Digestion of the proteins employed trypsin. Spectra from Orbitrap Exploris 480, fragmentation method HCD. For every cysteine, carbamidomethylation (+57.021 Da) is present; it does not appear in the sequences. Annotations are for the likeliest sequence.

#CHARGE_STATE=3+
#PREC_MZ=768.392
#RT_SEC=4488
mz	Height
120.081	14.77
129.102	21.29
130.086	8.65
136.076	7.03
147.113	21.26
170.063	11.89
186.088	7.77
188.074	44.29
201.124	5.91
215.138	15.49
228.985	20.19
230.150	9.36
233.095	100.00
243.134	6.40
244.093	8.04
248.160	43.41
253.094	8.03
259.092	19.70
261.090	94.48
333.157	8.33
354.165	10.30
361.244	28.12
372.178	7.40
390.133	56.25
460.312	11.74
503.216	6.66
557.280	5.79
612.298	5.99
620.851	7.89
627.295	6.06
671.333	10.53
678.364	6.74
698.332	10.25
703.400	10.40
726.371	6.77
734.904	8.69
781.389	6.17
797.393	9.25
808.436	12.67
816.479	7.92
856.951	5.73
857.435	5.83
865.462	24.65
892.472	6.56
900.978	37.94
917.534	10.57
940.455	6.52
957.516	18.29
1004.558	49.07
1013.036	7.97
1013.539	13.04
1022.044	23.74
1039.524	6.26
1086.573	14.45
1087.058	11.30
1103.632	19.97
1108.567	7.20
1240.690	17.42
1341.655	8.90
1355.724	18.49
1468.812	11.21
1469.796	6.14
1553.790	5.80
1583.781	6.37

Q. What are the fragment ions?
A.
y1 +K: 147.113
y2 +T: 248.160
y3 +L: 361.244
y4 +V: 460.312
y6 +NE: 703.400
y7 +L: 816.479
y8 +T: 917.534
y9 +S: 1004.558
y10 +V: 1103.632
y11 +H: 1240.690
y11(2+): 620.851
y12 +D: 1355.724
y12(2+): 678.364
y13 +L: 1468.812
y13(2+): 734.904
y14(2+) +F: 808.436
y15(2+) +N: 865.462
y16(2+) +A: 900.978
y17(2+) +L: 957.516
y18(2+) +E: 1022.044
y19(2+) +E: 1086.573
b2 +ME: 261.090
b3 +E: 390.133
b4 +L: 503.216
y1-H2O: 129.102
y1-NH3: 130.086
y2-H2O: 230.150
y15-NH3(2+): 856.951
y16-NH3(2+): 892.472
y18-H2O(2+): 1013.036
y18-NH3(2+): 1013.539
a2: 233.095
internal AN: 186.088
internal TL: 215.138
internal EL: 243.134
internal NE: 244.093
internal DH: 253.094
internal EE: 259.092
internal ANF: 333.157
internal EEL-H2O: 354.165
internal EEL: 372.178
immonium F: 120.081

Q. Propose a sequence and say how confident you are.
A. MEELANFLDHVSTLNEVLTK - 0.99

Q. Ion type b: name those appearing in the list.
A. b2, b3 and b4.